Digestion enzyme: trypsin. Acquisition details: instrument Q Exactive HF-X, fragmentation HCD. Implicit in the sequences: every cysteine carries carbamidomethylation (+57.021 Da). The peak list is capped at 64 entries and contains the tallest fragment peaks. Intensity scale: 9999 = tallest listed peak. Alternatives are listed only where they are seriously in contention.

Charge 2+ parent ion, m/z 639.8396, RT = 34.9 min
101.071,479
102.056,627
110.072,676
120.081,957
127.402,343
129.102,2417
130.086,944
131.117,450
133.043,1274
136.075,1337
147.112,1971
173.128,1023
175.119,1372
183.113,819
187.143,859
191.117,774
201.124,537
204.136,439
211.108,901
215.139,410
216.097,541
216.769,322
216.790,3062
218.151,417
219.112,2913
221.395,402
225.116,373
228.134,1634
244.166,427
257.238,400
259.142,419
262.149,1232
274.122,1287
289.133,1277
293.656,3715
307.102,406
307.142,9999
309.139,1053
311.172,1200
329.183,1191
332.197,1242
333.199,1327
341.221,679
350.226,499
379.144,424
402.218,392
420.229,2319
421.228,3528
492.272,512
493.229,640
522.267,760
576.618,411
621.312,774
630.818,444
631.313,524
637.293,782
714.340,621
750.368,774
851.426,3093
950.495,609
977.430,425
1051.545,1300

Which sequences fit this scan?
LNTVTLDSCKK
Chance of being right: 95%

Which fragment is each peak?
y1-H2O at 129.102; y1-NH3 at 130.086; imm(C(cam)) at 133.043; y1 at 147.112; b2-NH3 at 211.108; b2 at 228.134; b3-H2O at 311.172; b3 at 329.183; y4 at 522.267; y5 at 637.293; y6 at 750.368; y7 at 851.426; y8 at 950.495; y9 at 1051.545

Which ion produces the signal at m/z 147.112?
m/z 147.112: y1, the last residue (K), charge 1+.

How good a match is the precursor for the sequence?
Computed m/z 639.8397, giving -0.2 ppm error.

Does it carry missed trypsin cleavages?
The peptide has 1, after K10.